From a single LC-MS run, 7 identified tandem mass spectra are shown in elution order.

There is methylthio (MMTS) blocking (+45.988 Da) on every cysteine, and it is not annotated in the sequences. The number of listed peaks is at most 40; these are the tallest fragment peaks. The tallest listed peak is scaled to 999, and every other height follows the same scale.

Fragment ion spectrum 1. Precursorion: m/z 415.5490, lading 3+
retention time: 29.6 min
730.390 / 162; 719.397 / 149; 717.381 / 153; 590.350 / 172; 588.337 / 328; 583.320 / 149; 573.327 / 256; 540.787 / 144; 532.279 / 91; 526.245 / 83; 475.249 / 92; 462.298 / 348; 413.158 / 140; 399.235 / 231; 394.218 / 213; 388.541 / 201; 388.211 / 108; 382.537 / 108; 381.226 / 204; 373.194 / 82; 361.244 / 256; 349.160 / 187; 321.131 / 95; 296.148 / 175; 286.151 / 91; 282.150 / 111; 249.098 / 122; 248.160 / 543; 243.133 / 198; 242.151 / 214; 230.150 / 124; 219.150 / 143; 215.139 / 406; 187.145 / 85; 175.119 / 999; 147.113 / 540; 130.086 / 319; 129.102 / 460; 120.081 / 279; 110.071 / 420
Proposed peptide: M[Oxidation]QHLEQTLTK
Match confidence: 99%
Modified residues: oxidation on M1; Elemental formula: C52H89N15O18S
Interpreted peaks:
730.390 / 162 "n/a"; 719.397 / 149 "y6"; 717.381 / 153 "n/a"; 590.350 / 172 "y5"; 588.337 / 328 "n/a"; 583.320 / 149 "n/a"; 573.327 / 256 "y5-NH3"; 540.787 / 144 "y9-NH3++"; 532.279 / 91 "n/a"; 526.245 / 83 "b4"; 475.249 / 92 "n/a"; 462.298 / 348 "y4"; 413.158 / 140 "b3"; 399.235 / 231 "n/a"; 394.218 / 213 "parent-CH4SO+++"; 388.541 / 201 "n/a"; 388.211 / 108 "n/a"; 382.537 / 108 "n/a"; 381.226 / 204 "n/a"; 373.194 / 82 "n/a"; 361.244 / 256 "y3"; 349.160 / 187 "b3-CH4SO"; 321.131 / 95 "n/a"; 296.148 / 175 "n/a"; 286.151 / 91 "n/a"; 282.150 / 111 "n/a"; 249.098 / 122 "n/a"; 248.160 / 543 "y2"; 243.133 / 198 "n/a"; 242.151 / 214 "n/a"; 230.150 / 124 "y2-H2O"; 219.150 / 143 "n/a"; 215.139 / 406 "n/a"; 187.145 / 85 "n/a"; 175.119 / 999 "n/a"; 147.113 / 540 "y1"; 130.086 / 319 "y1-NH3"; 129.102 / 460 "y1-H2O"; 120.081 / 279 "n/a"; 110.071 / 420 "Imm-H"

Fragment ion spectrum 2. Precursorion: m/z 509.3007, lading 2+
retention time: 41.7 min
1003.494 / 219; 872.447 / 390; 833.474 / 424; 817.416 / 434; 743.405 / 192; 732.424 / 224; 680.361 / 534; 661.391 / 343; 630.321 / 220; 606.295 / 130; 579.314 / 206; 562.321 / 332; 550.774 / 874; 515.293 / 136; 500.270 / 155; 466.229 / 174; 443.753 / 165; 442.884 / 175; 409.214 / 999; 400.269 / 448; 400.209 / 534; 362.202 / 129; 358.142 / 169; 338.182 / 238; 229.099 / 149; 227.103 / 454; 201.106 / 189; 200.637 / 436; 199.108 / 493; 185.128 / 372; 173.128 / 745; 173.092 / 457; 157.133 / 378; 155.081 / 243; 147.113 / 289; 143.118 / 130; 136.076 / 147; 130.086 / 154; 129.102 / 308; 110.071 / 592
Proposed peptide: LATAVSLTNK
Match confidence: 99%
Modified residues: none; Elemental formula: C44H80N12O15
Interpreted peaks:
1003.494 / 219 "n/a"; 872.447 / 390 "n/a"; 833.474 / 424 "y8"; 817.416 / 434 "n/a"; 743.405 / 192 "n/a"; 732.424 / 224 "y7"; 680.361 / 534 "n/a"; 661.391 / 343 "y6"; 630.321 / 220 "n/a"; 606.295 / 130 "n/a"; 579.314 / 206 "n/a"; 562.321 / 332 "y5"; 550.774 / 874 "n/a"; 515.293 / 136 "n/a"; 500.270 / 155 "n/a"; 466.229 / 174 "n/a"; 443.753 / 165 "y9-H2O++"; 442.884 / 175 "n/a"; 409.214 / 999 "n/a"; 400.269 / 448 "n/a"; 400.209 / 534 "n/a"; 362.202 / 129 "y3"; 358.142 / 169 "n/a"; 338.182 / 238 "n/a"; 229.099 / 149 "n/a"; 227.103 / 454 "n/a"; 201.106 / 189 "n/a"; 200.637 / 436 "n/a"; 199.108 / 493 "n/a"; 185.128 / 372 "b2"; 173.128 / 745 "n/a"; 173.092 / 457 "n/a"; 157.133 / 378 "a2"; 155.081 / 243 "n/a"; 147.113 / 289 "y1"; 143.118 / 130 "n/a"; 136.076 / 147 "n/a"; 130.086 / 154 "y1-NH3"; 129.102 / 308 "y1-H2O"; 110.071 / 592 "n/a"
Probably mixed in: EAPEPMELDDPKR/3 at m/z 509.58, with y3 (400.269), y4 (515.293), y5 (630.321), y6 (743.405), y7 (872.447)

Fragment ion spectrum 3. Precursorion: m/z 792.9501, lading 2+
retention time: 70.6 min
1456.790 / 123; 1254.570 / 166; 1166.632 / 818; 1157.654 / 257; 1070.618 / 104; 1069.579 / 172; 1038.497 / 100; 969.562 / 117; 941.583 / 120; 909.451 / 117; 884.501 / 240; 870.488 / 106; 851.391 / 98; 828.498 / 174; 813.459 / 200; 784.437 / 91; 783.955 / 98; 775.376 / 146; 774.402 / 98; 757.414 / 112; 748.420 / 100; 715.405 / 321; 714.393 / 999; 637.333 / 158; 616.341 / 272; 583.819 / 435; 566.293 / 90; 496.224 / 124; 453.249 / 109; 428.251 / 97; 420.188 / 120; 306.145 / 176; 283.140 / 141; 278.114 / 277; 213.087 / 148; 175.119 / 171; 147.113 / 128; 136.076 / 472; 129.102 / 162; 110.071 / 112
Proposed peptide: KGEISELLVGSPSIR
Match confidence: 99%
Modified residues: none; Elemental formula: C69H121N19O23
Interpreted peaks:
1456.790 / 123 "y14"; 1254.570 / 166 "n/a"; 1166.632 / 818 "n/a"; 1157.654 / 257 "y11"; 1070.618 / 104 "y10"; 1069.579 / 172 "n/a"; 1038.497 / 100 "n/a"; 969.562 / 117 "b9"; 941.583 / 120 "y9"; 909.451 / 117 "n/a"; 884.501 / 240 "n/a"; 870.488 / 106 "b8"; 851.391 / 98 "n/a"; 828.498 / 174 "y8"; 813.459 / 200 "n/a"; 784.437 / 91 "parent-NH3++"; 783.955 / 98 "parent-H2O++"; 775.376 / 146 "n/a"; 774.402 / 98 "n/a"; 757.414 / 112 "b7"; 748.420 / 100 "n/a"; 715.405 / 321 "y7"; 714.393 / 999 "n/a"; 637.333 / 158 "n/a"; 616.341 / 272 "y6"; 583.819 / 435 "n/a"; 566.293 / 90 "n/a"; 496.224 / 124 "n/a"; 453.249 / 109 "n/a"; 428.251 / 97 "b4"; 420.188 / 120 "n/a"; 306.145 / 176 "n/a"; 283.140 / 141 "n/a"; 278.114 / 277 "n/a"; 213.087 / 148 "n/a"; 175.119 / 171 "y1"; 147.113 / 128 "n/a"; 136.076 / 472 "n/a"; 129.102 / 162 "n/a"; 110.071 / 112 "n/a"

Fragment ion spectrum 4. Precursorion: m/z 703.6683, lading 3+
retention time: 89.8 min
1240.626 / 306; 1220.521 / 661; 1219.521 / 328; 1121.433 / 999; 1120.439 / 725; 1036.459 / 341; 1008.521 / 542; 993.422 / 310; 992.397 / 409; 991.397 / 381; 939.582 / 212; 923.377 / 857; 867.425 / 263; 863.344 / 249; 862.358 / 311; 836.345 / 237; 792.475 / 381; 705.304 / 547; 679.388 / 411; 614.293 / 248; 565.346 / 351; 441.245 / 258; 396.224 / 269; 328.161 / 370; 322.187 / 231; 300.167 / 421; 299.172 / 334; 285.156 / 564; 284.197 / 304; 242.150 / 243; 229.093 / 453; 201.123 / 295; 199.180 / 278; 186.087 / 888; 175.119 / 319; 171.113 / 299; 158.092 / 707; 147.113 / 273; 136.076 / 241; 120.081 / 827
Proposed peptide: GGNVLITDTW[Oxidation]ISMGQEDEK
Match confidence: 90%
Modified residues: oxidation on W10; Elemental formula: C89H141N23O34S
Interpreted peaks:
1240.626 / 306 "n/a"; 1220.521 / 661 "y10-H2O"; 1219.521 / 328 "n/a"; 1121.433 / 999 "n/a"; 1120.439 / 725 "n/a"; 1036.459 / 341 "y9"; 1008.521 / 542 "n/a"; 993.422 / 310 "n/a"; 992.397 / 409 "n/a"; 991.397 / 381 "n/a"; 939.582 / 212 "n/a"; 923.377 / 857 "y8"; 867.425 / 263 "n/a"; 863.344 / 249 "n/a"; 862.358 / 311 "n/a"; 836.345 / 237 "y7"; 792.475 / 381 "n/a"; 705.304 / 547 "y6"; 679.388 / 411 "n/a"; 614.293 / 248 "n/a"; 565.346 / 351 "n/a"; 441.245 / 258 "b5"; 396.224 / 269 "n/a"; 328.161 / 370 "b4"; 322.187 / 231 "n/a"; 300.167 / 421 "a4"; 299.172 / 334 "n/a"; 285.156 / 564 "n/a"; 284.197 / 304 "n/a"; 242.150 / 243 "n/a"; 229.093 / 453 "b3"; 201.123 / 295 "n/a"; 199.180 / 278 "n/a"; 186.087 / 888 "n/a"; 175.119 / 319 "n/a"; 171.113 / 299 "n/a"; 158.092 / 707 "n/a"; 147.113 / 273 "y1"; 136.076 / 241 "n/a"; 120.081 / 827 "n/a"

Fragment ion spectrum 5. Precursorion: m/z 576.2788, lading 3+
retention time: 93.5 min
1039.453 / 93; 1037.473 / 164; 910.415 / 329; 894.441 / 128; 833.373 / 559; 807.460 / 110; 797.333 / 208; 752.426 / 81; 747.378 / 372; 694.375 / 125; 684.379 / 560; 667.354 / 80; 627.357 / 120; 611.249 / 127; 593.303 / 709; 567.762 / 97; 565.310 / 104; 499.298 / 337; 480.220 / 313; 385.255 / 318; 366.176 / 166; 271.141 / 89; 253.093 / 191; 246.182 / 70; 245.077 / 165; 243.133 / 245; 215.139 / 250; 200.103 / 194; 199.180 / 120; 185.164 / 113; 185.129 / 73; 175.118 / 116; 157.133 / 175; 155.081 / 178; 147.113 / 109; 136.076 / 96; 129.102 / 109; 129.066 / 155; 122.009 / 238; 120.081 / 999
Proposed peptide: DHINLPGFCGQNPLR
Match confidence: 99%
Modified residues: only the fixed ones; Elemental formula: C74H115N23O21S2
Interpreted peaks:
1039.453 / 93 "n/a"; 1037.473 / 164 "y9"; 910.415 / 329 "n/a"; 894.441 / 128 "b8"; 833.373 / 559 "y7"; 807.460 / 110 "n/a"; 797.333 / 208 "n/a"; 752.426 / 81 "n/a"; 747.378 / 372 "b7"; 694.375 / 125 "n/a"; 684.379 / 560 "y6"; 667.354 / 80 "y6-NH3"; 627.357 / 120 "y5"; 611.249 / 127 "n/a"; 593.303 / 709 "b5"; 567.762 / 97 "y10++"; 565.310 / 104 "a5"; 499.298 / 337 "y4"; 480.220 / 313 "b4"; 385.255 / 318 "y3"; 366.176 / 166 "b3"; 271.141 / 89 "n/a"; 253.093 / 191 "b2"; 246.182 / 70 "n/a"; 245.077 / 165 "n/a"; 243.133 / 245 "n/a"; 215.139 / 250 "n/a"; 200.103 / 194 "n/a"; 199.180 / 120 "n/a"; 185.164 / 113 "n/a"; 185.129 / 73 "n/a"; 175.118 / 116 "y1"; 157.133 / 175 "n/a"; 155.081 / 178 "PG internal"; 147.113 / 109 "n/a"; 136.076 / 96 "n/a"; 129.102 / 109 "n/a"; 129.066 / 155 "n/a"; 122.009 / 238 "n/a"; 120.081 / 999 "Imm-F"

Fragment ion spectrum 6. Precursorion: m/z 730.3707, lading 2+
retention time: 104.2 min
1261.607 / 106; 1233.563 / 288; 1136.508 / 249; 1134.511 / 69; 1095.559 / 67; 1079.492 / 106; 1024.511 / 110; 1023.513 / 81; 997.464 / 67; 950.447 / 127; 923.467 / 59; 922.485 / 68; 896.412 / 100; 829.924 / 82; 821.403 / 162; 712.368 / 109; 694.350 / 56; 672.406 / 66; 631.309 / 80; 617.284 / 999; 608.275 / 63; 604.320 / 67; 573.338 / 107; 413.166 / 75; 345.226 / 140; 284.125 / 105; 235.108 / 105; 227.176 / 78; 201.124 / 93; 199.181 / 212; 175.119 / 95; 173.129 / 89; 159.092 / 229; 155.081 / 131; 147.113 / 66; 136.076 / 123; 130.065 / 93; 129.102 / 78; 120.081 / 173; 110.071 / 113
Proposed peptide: LLPGEECVLDGLR
Match confidence: 99%
Modified residues: only the fixed ones; Elemental formula: C62H106N16O20S2
Interpreted peaks:
1261.607 / 106 "n/a"; 1233.563 / 288 "y11"; 1136.508 / 249 "y10"; 1134.511 / 69 "n/a"; 1095.559 / 67 "n/a"; 1079.492 / 106 "y9"; 1024.511 / 110 "n/a"; 1023.513 / 81 "n/a"; 997.464 / 67 "n/a"; 950.447 / 127 "y8"; 923.467 / 59 "n/a"; 922.485 / 68 "n/a"; 896.412 / 100 "n/a"; 829.924 / 82 "n/a"; 821.403 / 162 "y7"; 712.368 / 109 "n/a"; 694.350 / 56 "n/a"; 672.406 / 66 "y6"; 631.309 / 80 "n/a"; 617.284 / 999 "y11++"; 608.275 / 63 "y11-H2O++"; 604.320 / 67 "n/a"; 573.338 / 107 "y5"; 413.166 / 75 "PGEE internal"; 345.226 / 140 "y3"; 284.125 / 105 "PGE internal"; 235.108 / 105 "n/a"; 227.176 / 78 "b2"; 201.124 / 93 "n/a"; 199.181 / 212 "a2"; 175.119 / 95 "y1"; 173.129 / 89 "n/a"; 159.092 / 229 "n/a"; 155.081 / 131 "PG internal"; 147.113 / 66 "n/a"; 136.076 / 123 "n/a"; 130.065 / 93 "n/a"; 129.102 / 78 "n/a"; 120.081 / 173 "n/a"; 110.071 / 113 "n/a"

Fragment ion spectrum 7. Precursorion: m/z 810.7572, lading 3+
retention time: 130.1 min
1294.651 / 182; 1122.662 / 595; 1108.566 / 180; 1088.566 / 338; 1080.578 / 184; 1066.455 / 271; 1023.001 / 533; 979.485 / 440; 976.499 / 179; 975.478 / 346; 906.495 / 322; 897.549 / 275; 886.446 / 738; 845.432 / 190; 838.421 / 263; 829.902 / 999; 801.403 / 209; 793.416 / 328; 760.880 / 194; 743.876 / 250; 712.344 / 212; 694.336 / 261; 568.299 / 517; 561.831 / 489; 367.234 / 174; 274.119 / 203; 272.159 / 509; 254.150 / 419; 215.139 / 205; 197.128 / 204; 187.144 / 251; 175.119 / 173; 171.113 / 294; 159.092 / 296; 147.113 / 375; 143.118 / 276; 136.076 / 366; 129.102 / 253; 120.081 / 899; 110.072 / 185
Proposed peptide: GLTLSWIGDGNNILHSIMMSAAK isolated at M+1
Match confidence: 90%
Modified residues: none; Elemental formula: C106H173N29O32S2
Interpreted peaks:
1294.651 / 182 "n/a"; 1122.662 / 595 "n/a"; 1108.566 / 180 "n/a"; 1088.566 / 338 "y10"; 1080.578 / 184 "n/a"; 1066.455 / 271 "n/a"; 1023.001 / 533 "y19++"; 979.485 / 440 "y18++"; 976.499 / 179 "n/a"; 975.478 / 346 "y9"; 906.495 / 322 "n/a"; 897.549 / 275 "n/a"; 886.446 / 738 "y17++"; 845.432 / 190 "n/a"; 838.421 / 263 "y8"; 829.902 / 999 "y16++"; 801.403 / 209 "y15++"; 793.416 / 328 "n/a"; 760.880 / 194 "n/a"; 743.876 / 250 "y14++"; 712.344 / 212 "n/a"; 694.336 / 261 "n/a"; 568.299 / 517 "n/a"; 561.831 / 489 "n/a"; 367.234 / 174 "b4-H2O"; 274.119 / 203 "SW internal"; 272.159 / 509 "b3"; 254.150 / 419 "b3-H2O"; 215.139 / 205 "LT internal"; 197.128 / 204 "LT-H2O internal"; 187.144 / 251 "LT-CO internal"; 175.119 / 173 "n/a"; 171.113 / 294 "b2"; 159.092 / 296 "Imm-W"; 147.113 / 375 "y1"; 143.118 / 276 "a2"; 136.076 / 366 "n/a"; 129.102 / 253 "y1-H2O"; 120.081 / 899 "n/a"; 110.072 / 185 "Imm-H"

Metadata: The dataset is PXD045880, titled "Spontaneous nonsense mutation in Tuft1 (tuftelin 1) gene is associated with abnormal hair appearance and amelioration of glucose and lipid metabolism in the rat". The sample was taken from Rattus norvegicus. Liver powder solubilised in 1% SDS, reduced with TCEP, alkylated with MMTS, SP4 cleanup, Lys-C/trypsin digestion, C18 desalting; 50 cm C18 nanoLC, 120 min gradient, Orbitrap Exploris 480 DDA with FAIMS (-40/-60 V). Digestion: trypsin. Instrument: Orbitrap Exploris 480 (fragmentation by HCD).